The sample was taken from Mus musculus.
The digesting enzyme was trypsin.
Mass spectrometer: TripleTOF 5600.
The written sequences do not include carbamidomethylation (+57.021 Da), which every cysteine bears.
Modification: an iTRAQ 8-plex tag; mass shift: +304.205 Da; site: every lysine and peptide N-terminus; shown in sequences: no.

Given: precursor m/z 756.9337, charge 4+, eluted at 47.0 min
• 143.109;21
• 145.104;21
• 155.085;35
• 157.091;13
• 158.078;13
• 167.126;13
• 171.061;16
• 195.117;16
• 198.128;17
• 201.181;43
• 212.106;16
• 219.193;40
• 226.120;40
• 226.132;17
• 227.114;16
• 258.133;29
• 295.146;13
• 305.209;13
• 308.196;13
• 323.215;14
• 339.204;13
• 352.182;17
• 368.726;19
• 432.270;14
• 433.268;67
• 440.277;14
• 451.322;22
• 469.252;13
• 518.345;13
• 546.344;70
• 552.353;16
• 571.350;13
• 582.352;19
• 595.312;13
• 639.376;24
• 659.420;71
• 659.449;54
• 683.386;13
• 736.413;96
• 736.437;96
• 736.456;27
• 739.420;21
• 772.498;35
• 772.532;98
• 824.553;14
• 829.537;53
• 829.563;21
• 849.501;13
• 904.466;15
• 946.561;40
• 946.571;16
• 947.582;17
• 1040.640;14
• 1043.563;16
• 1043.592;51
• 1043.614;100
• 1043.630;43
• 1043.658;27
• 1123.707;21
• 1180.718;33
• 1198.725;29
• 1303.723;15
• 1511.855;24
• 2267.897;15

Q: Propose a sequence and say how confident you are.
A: {"QILLGPNTGLSGGMPGALPPLPGKM": "99%"}

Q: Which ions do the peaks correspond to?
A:
b4	772.532
y4	736.437
b1	433.268
b3	659.449
b5	829.537
y7	1043.630
PGA internal	226.120
b9-H2O	1180.718
b9	1198.725
y3	639.376
y4^2+	368.726
y2	582.352
y6 M+1	947.582
y6	946.571
b7	1040.640
PGAL internal	339.204
LPP internal	308.196
y5	849.501

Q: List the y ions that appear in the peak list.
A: y2, y3, y4, y5, y6 and y7.

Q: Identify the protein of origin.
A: Mitochondrial import receptor subunit TOM22 homolog (Tomm22, Q9CPQ3), residues 118 to 142.

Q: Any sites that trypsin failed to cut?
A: 1: after K24.

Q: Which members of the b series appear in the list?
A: b1, b3, b4, b5, b7 and b9.